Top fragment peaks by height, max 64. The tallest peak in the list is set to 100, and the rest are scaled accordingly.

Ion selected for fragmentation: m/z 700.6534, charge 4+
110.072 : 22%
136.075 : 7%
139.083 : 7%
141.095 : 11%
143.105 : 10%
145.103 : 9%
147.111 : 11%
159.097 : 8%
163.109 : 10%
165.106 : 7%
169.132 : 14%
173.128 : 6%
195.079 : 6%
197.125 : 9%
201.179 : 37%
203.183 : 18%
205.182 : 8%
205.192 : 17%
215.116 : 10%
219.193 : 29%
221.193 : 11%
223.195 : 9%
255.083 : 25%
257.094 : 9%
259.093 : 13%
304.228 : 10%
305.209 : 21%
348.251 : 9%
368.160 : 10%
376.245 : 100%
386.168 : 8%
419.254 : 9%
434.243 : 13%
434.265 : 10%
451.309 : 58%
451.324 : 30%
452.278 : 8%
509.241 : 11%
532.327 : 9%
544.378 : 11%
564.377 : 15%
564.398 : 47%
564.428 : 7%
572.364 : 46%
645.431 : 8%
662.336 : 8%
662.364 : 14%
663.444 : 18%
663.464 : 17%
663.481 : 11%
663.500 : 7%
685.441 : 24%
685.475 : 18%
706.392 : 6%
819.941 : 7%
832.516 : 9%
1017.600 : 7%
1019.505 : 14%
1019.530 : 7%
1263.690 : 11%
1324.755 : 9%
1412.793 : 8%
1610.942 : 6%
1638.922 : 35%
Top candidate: [iTRAQ8plex]-APVLFQGIGHSLNPSNSLVLK[iTRAQ8plex]
Match probability: 99%
Modifications: an iTRAQ 8-plex tag on the N-terminus and an iTRAQ 8-plex tag on K21
Theoretical neutral mass: 2798.6268 Da
Intensity explained: 40%
Bond coverage: 11 of 20
Source protein: Dolichyl-diphosphooligosaccharide--protein glycosyltransferase 48 kDa subunit (Ahy_B03g068147, A0A445A8R7)
Species: Arachis hypogaea
Explained peaks:
  110.072 imm. H
  305.209 whole tag
  348.251 a1
  376.245 b1
  451.324 y1
  544.378 a3
  564.398 y2
  572.364 b3
  663.464 y3
  685.441 b4
  706.392 b11^2
  832.516 b5
  1017.600 b7
  1324.755 b10
  1638.922 b13

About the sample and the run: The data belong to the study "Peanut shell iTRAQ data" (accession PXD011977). Derived from Arachis hypogaea. Conditions of this sample: run type: fraction series; material: shell; extract: high-pH reversed-phase peptide fraction; itraq channels: mixed treatment conditions. Peptides were generated by digestion with trypsin. Acquisition instrument: TripleTOF 5600.